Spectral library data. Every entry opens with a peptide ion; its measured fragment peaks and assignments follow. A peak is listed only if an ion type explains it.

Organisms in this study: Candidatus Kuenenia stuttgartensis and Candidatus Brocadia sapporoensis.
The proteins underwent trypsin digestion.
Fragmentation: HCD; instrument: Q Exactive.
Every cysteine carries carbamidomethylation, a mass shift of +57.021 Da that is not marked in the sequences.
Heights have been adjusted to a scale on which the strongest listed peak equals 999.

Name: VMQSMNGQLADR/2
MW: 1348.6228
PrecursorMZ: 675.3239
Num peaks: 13
101.072 773 Q immonium
104.054 324 M immonium
158.093 131 y1-NH3
175.120 999 y1
203.122 586 a2
231.116 181 b2
361.185 199 y3
551.258 172 y10-H2O++
659.341 155 y6
773.395 276 y7
904.445 271 y8
991.469 513 y9
1119.511 213 y10
ID confidence: very strong, 99%

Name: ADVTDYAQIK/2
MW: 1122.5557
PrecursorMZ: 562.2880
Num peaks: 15
84.045 218 Q-NH3 immonium
84.082 460 K-NH3 immonium
86.097 999 L/I immonium
101.072 218 Q immonium
129.103 614 y1-H2O
130.087 180 y1-NH3
136.076 734 Y immonium
147.113 302 y1
159.077 176 a2
187.072 237 b2
260.198 126 y2
459.298 88 y4
622.359 126 y5
737.388 134 y6
838.432 247 y7
ID confidence: very strong, 99%